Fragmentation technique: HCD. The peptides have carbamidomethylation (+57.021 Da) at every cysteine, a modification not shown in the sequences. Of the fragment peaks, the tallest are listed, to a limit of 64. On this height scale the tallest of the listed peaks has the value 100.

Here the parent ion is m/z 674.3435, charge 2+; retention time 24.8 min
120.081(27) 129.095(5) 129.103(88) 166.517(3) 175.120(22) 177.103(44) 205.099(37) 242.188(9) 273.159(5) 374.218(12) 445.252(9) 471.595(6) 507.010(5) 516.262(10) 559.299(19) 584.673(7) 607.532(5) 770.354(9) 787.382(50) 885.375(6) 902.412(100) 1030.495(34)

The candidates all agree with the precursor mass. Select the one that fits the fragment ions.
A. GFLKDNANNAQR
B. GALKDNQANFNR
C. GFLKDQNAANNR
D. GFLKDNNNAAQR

The answer is D, GFLKDNNNAAQR.

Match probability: 0.99
Peak labels:
ion	m/z
imm. F	120.081
y1+	175.120
a2+	177.103
b2+	205.099
int LK	242.188
y3+	374.218
y4+	445.252
y5+	559.299
y7-NH3+	770.354
y7+	787.382
y8-NH3+	885.375
y8+	902.412
y9+	1030.495